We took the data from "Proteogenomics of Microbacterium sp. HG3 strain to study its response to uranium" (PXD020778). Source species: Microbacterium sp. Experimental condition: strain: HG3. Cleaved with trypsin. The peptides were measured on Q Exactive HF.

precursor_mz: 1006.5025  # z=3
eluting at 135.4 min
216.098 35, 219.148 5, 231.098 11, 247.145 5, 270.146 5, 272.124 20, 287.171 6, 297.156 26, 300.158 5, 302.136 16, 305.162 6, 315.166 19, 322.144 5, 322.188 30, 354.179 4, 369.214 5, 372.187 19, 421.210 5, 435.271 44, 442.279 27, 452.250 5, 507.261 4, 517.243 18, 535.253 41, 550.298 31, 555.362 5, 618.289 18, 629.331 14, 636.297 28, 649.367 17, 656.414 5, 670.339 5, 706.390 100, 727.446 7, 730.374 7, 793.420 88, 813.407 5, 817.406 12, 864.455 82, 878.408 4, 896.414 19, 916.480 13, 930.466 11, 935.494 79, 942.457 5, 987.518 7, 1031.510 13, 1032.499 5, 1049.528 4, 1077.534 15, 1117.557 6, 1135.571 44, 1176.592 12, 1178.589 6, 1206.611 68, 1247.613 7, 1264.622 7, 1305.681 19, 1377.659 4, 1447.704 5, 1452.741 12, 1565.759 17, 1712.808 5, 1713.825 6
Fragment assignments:
- y2, 322.19
- y3, 435.27
- y4, 550.30
- y5, 649.37
- y6, 706.39
- y7, 793.42
- y8, 864.46
- y9, 935.49
- y11, 1135.57
- y12, 1206.61
- y13, 1305.68
- y14, 1452.74
- b2, 216.10
- b3, 315.17
- b4, 372.19
- b5, 535.25
- b6, 636.30
- b8, 896.41
- b12, 1264.62
- b15, 1565.76
- b16, 1712.81
- y2-NH3, 305.16
- y11-H2O, 1117.56
- b3-H2O, 297.16
- b4-H2O, 354.18
- b5-H2O, 517.24
- b6-H2O, 618.29
- b8-H2O, 878.41
- a3, 287.17
- internal FV-CO, 219.15
- internal TE, 231.10
- internal FV, 247.15
- internal PTA, 270.15
- internal AEA, 272.12
- internal VAE, 300.16
- internal TEA, 302.14
- internal PTAV, 369.21
- internal TVGY, 421.21
- internal PYPTAV, 629.33
- b16 M+1, 1713.83
Plausible peptides:
1) NTVGYTPYPTAVTEAFVAEAAASGVDIFR | 99%
Modified residues: none
Formula: C137H205N33O44
Precursor mass error: +1.3 ppm
Explained intensity: 83%
Backbone bonds with an ion: 19 of 28
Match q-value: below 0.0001
Stretches of unproven order: N1-T2, P7-Y8, P9-V12, T13-A15, E19-A20, F28-R29